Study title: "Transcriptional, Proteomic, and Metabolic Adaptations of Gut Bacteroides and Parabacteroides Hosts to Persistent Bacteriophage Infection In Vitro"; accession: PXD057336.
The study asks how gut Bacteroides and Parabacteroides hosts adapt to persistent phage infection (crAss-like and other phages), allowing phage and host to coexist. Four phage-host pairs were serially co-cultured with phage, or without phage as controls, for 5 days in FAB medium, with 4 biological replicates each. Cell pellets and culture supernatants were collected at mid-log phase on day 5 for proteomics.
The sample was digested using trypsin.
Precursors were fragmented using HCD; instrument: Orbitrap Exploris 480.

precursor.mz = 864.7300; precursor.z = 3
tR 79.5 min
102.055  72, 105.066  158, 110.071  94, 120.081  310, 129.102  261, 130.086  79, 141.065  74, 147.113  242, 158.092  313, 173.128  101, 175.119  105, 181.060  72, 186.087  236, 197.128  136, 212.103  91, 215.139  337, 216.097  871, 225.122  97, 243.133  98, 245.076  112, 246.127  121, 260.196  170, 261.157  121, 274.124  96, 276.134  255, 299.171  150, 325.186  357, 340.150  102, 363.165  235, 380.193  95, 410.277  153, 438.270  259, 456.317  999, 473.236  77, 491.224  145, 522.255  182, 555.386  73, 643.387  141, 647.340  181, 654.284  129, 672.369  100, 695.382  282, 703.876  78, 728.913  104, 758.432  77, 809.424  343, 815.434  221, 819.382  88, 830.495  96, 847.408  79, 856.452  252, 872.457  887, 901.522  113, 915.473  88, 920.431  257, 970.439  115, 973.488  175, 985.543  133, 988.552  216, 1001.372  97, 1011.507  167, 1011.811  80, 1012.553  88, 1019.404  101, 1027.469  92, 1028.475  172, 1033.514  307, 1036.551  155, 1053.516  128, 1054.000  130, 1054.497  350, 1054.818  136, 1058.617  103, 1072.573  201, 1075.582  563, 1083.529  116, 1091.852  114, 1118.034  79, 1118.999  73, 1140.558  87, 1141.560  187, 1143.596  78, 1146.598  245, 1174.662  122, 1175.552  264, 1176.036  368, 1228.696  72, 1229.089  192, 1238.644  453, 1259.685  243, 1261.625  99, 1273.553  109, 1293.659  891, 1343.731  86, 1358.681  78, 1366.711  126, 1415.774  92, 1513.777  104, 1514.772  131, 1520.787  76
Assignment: ELDEC(+57.02)SERPGEFASIGGDLQNLR (90%)
PTMs: carbamidomethylation on C5 | Monoisotopic mass: 2591.1922 Da | Explained intensity: 19% | Bonds covered: 10 of 22 | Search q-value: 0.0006 | Residues whose order the peaks leave open: E1-L2, E4-C5, S6-R8, P9-A13, G17-D18, L19-L22
Peak labels: 102.055 (a1), 120.081 (imm(F)), 158.092 (y1-NH3), 175.119 (y1), 215.139 (a2), 225.122 (b2-H2O), 243.133 (b2), 340.150 (b3-H2O), 643.387 (y5), 815.434 (y7), 856.452 (y16-H2O^2), 872.457 (y8), 973.488 (y18^2), 985.543 (y9), 1019.404 (b8), 1072.573 (y10), 1118.034 (y20^2)
Further peaks fit a co-eluting peptide: SQFQYSSAM(+15.99)QVPVLK (2+), giving 147.113 (y1), 216.097 (b2), 260.196 (y2), 363.165 (b3), 456.317 (y4), 491.224 (b4), 555.386 (y5), 654.284 (b5), 901.522 (y8), 988.552 (y9), 1075.582 (y10), 1238.644 (y11), 1273.553 (b11), 1513.777 (y13)